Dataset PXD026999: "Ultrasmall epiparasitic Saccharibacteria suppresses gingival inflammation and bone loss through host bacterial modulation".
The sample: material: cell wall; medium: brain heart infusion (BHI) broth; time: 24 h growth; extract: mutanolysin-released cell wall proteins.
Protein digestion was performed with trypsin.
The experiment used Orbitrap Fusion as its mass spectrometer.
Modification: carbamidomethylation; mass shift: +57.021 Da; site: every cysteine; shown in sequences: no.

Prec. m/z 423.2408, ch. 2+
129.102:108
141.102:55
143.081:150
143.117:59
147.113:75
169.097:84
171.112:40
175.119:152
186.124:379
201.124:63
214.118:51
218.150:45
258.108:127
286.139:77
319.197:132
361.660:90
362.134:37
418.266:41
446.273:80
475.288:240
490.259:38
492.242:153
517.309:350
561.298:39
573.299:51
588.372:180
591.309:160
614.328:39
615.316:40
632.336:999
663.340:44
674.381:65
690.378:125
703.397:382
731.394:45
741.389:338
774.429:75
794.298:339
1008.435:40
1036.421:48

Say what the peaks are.
y1 147.11 | y2 218.15 | y3 319.20 | y4 418.27 | y5 475.29 | y6 588.37 | y7 703.40 | y8 774.43 | b2 143.08 | b3 258.11 | y1-H2O 129.10 | y2-NH3 201.12 | internal DLG 286.14

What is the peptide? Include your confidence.
* AADLGVTAK, probability 0.99

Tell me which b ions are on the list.
b2 and b3.

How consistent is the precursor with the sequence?
The error is +1.9 ppm, given a calculated m/z of 423.2400.